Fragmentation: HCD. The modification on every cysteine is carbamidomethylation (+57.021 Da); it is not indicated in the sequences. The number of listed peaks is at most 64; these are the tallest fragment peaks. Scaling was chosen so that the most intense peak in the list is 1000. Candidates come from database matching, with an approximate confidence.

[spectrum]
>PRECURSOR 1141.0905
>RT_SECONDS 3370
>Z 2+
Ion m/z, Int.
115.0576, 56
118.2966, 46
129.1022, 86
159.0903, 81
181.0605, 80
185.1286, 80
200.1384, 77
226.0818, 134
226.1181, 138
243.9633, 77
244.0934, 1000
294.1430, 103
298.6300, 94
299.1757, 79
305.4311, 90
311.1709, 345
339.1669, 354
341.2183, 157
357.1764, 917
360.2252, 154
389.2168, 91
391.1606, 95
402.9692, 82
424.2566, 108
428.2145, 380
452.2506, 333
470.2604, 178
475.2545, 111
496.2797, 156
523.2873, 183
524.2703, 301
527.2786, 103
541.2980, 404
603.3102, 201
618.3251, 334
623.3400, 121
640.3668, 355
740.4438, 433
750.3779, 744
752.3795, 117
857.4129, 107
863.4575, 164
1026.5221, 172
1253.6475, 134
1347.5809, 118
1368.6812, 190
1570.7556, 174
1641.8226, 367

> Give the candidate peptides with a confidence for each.
1. ENIIAVATTN(+0.98)NLYIFQDKVN: fairly confident
2. ENIIAVATTNN(+0.98)LYIFQDKVN: doubtful

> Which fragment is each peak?
244.0934: b(2)
357.1764: b(3)
750.3779: y(6)
541.2980: b(5)
1641.8226: y(14)
640.3668: b(6)
339.1669: b(3)-H2O
618.3251: y(10)-H2O(2+)
452.2506: b(4)-H2O
524.2703: b(5)-NH3
603.3102: y(5)
1368.6812: y(11)
523.2873: b(5)-H2O
470.2604: b(4)
1570.7556: y(13)
1026.5221: y(8)
863.4575: y(7)
341.2183: NII internal
360.2252: y(3)
1253.6475: y(10)
226.0818: b(2)-H2O
623.3400: b(6)-NH3
475.2545: y(4)
391.1606: FQD internal
389.2168: IFQ internal
185.1286: IA internal

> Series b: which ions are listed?
b2, b3, b4, b5 and b6.

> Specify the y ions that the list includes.
y3, y4, y5, y6, y7, y8, y10, y11, y13 and y14.

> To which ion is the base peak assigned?
Identity of m/z 244.0934: b(2) - the first 2 residues (EN), charge 1+.

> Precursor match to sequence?
With a calculated m/z of 1141.0892, the error comes to +1.2 ppm.